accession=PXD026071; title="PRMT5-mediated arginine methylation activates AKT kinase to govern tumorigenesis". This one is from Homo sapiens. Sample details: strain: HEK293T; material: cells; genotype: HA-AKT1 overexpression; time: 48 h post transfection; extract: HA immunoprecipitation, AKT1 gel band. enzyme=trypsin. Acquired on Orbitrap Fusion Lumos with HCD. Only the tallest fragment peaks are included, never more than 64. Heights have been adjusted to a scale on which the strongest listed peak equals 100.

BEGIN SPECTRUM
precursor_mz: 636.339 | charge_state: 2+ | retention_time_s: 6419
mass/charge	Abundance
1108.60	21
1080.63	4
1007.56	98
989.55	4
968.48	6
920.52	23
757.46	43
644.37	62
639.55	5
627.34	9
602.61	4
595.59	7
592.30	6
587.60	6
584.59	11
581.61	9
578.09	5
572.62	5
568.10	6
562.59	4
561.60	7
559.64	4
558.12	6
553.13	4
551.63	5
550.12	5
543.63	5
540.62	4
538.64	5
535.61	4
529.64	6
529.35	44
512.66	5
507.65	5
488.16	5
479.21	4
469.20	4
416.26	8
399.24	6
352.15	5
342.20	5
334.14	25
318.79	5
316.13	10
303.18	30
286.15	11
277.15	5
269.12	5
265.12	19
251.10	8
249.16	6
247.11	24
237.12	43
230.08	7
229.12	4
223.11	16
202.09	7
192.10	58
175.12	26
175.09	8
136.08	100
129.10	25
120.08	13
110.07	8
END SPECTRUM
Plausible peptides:
1. YTSYIDLLQR | confident
Mods: none
Elemental formula: C58H90N14O18
Theoretical neutral mass: 1270.6558 Da
Intensity explained: 67%
Bonds covered: 9 of 9
Protein: GATOR2 complex protein WDR24 (WDR24, Q96S15)
Annotation:
136.08  imm. Y
1007.56  y8
644.37  y5
529.35  y4
237.12  a2
757.46  y6
303.18  y2
175.12  y1
334.14  b3-H2O
247.11  b2-H2O
920.52  y7
1108.60  y9
265.12  b2
223.11  internal SY-CO
286.15  y2-NH3
627.34  y5-NH3
251.10  internal SY
416.26  y3
399.24  y3-NH3
342.20  internal IDL
352.15  b3
989.55  y8-H2O
229.12  internal ID
479.21  internal SYID